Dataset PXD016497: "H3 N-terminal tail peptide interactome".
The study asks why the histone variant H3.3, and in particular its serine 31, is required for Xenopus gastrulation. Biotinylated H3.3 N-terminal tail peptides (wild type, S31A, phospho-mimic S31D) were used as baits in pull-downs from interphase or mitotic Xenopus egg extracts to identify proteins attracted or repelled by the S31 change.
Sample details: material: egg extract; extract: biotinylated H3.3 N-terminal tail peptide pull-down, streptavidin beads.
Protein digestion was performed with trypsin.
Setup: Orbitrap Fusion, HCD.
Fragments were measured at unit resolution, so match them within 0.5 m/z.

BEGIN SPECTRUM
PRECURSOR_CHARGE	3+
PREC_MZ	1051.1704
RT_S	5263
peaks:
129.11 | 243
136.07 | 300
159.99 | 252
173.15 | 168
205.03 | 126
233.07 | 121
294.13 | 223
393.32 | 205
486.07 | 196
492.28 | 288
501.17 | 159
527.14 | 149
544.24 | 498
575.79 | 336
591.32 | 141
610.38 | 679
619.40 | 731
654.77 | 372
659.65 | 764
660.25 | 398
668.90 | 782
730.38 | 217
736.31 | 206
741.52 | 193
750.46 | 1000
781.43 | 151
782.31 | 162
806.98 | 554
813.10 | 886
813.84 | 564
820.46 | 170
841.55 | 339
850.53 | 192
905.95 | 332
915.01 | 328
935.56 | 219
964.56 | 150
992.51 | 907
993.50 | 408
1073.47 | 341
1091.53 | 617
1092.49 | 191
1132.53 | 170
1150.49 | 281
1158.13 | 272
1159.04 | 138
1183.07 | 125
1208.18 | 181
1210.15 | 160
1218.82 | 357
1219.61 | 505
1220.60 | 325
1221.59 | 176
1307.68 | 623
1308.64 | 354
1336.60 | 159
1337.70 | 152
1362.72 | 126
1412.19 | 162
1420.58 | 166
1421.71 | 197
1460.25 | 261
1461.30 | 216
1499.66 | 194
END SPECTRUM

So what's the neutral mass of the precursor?
3150.489 Da, calculated as (m/z − 1.00728) × 3.

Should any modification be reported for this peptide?
No.

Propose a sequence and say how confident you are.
{"MTPPTAEEIGHCDSVYLSEVGDTQVVVFK": "99%"}

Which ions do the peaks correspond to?
y2 = 294.13, y3 = 393.32, y4 = 492.28, y5 = 591.32, y7 = 820.46, y8 = 935.56, y9 = 992.51, y10 = 1091.53, y12 = 1307.68, y27²⁺ = 1460.25, b2 = 233.07, y1-H2O = 129.11, b23-H2O²⁺ = 1208.18, a2 = 205.03, y13 or b27-H2O²⁺ = 1420.58, Y immonium = 136.07, y9 M+1 = 993.50, y10 M+1 = 1092.49, y12 M+1 = 1308.64